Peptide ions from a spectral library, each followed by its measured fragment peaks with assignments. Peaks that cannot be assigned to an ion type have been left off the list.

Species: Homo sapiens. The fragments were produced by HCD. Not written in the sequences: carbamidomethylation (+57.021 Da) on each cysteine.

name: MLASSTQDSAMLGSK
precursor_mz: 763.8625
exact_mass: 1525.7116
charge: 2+
ions:
  - {peak_mz: 129.102, intensity: 13, ann: "y1-H2O"}
  - {peak_mz: 130.086, intensity: 5, ann: "y1-NH3"}
  - {peak_mz: 147.113, intensity: 10, ann: "y1"}
  - {peak_mz: 159.076, intensity: 9, ann: "int(AS)"}
  - {peak_mz: 185.128, intensity: 4, ann: "int(LA)"}
  - {peak_mz: 217.136, intensity: 100, ann: "a2"}
  - {peak_mz: 234.145, intensity: 5, ann: "y2"}
  - {peak_mz: 245.131, intensity: 61, ann: "b2"}
  - {peak_mz: 291.166, intensity: 19, ann: "y3"}
  - {peak_mz: 316.168, intensity: 22, ann: "b3"}
  - {peak_mz: 403.198, intensity: 4, ann: "b4"}
  - {peak_mz: 404.249, intensity: 14, ann: "y4"}
  - {peak_mz: 535.288, intensity: 10, ann: "y5"}
  - {peak_mz: 606.324, intensity: 5, ann: "y6"}
  - {peak_mz: 693.359, intensity: 15, ann: "y7"}
  - {peak_mz: 719.333, intensity: 4, ann: "b7"}
  - {peak_mz: 808.385, intensity: 19, ann: "y8"}
  - {peak_mz: 919.409, intensity: 4, ann: "y9-NH3"}
  - {peak_mz: 936.440, intensity: 11, ann: "y9"}
  - {peak_mz: 1037.494, intensity: 15, ann: "y10"}
  - {peak_mz: 1124.527, intensity: 15, ann: "y11"}
  - {peak_mz: 1211.554, intensity: 22, ann: "y12"}
  - {peak_mz: 1282.589, intensity: 25, ann: "y13"}
Certainty: 0.99

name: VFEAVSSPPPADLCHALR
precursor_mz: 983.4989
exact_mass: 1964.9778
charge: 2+
ions:
  - {peak_mz: 175.118, intensity: 5, ann: "y1"}
  - {peak_mz: 219.149, intensity: 12, ann: "a2"}
  - {peak_mz: 247.143, intensity: 20, ann: "b2"}
  - {peak_mz: 277.117, intensity: 11, ann: "int(FE)"}
  - {peak_mz: 348.154, intensity: 17, ann: "int(FEA)"}
  - {peak_mz: 376.185, intensity: 14, ann: "b3"}
  - {peak_mz: 447.222, intensity: 36, ann: "b4"}
  - {peak_mz: 546.290, intensity: 11, ann: "b5"}
  - {peak_mz: 575.294, intensity: 10, ann: "y10^2"}
  - {peak_mz: 623.820, intensity: 36, ann: "y11^2"}
  - {peak_mz: 769.415, intensity: 17, ann: "y6"}
  - {peak_mz: 955.482, intensity: 11, ann: "y8"}
  - {peak_mz: 1052.524, intensity: 12, ann: "y9"}
  - {peak_mz: 1149.584, intensity: 20, ann: "y10"}
  - {peak_mz: 1246.631, intensity: 100, ann: "y11"}
  - {peak_mz: 1333.663, intensity: 18, ann: "y12"}
  - {peak_mz: 1334.667, intensity: 18, ann: "y12 iso1"}
  - {peak_mz: 1420.690, intensity: 33, ann: "y13"}
Certainty: 0.99

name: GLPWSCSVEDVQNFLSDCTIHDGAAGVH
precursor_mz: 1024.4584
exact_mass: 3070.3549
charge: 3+
ions:
  - {peak_mz: 256.143, intensity: 94, ann: "int(PW-CO)"}
  - {peak_mz: 268.164, intensity: 19, ann: "b3"}
  - {peak_mz: 284.138, intensity: 100, ann: "int(PW)"}
  - {peak_mz: 312.166, intensity: 30, ann: "y3"}
  - {peak_mz: 371.170, intensity: 41, ann: "int(PWS)"}
  - {peak_mz: 383.203, intensity: 23, ann: "y4"}
  - {peak_mz: 511.261, intensity: 45, ann: "y6"}
  - {peak_mz: 531.197, intensity: 17, ann: "int(PWSC)"}
  - {peak_mz: 608.275, intensity: 18, ann: "y7-H2O"}
  - {peak_mz: 626.286, intensity: 35, ann: "y7"}
  - {peak_mz: 670.284, intensity: 19, ann: "y13^2"}
  - {peak_mz: 717.297, intensity: 18, ann: "int(PWSCSV)"}
  - {peak_mz: 726.826, intensity: 17, ann: "y14^2"}
  - {peak_mz: 763.345, intensity: 68, ann: "y8"}
  - {peak_mz: 876.431, intensity: 20, ann: "y9"}
  - {peak_mz: 912.902, intensity: 15, ann: "y17-NH3^2"}
  - {peak_mz: 977.475, intensity: 16, ann: "y10"}
  - {peak_mz: 1028.452, intensity: 25, ann: "y19^2"}
  - {peak_mz: 1092.979, intensity: 24, ann: "y20^2"}
  - {peak_mz: 1137.504, intensity: 27, ann: "y11"}
  - {peak_mz: 1142.508, intensity: 15, ann: "y21^2"}
  - {peak_mz: 1186.033, intensity: 20, ann: "y22^2"}
  - {peak_mz: 1252.534, intensity: 29, ann: "y12"}
  - {peak_mz: 1266.056, intensity: 21, ann: "y23^2"}
  - {peak_mz: 1309.568, intensity: 55, ann: "b23^2"}
  - {peak_mz: 1339.564, intensity: 83, ann: "y13"}
  - {peak_mz: 1452.644, intensity: 49, ann: "y14"}
  - {peak_mz: 1599.719, intensity: 16, ann: "y15"}
  - {peak_mz: 1713.755, intensity: 21, ann: "y16"}
Certainty: 0.99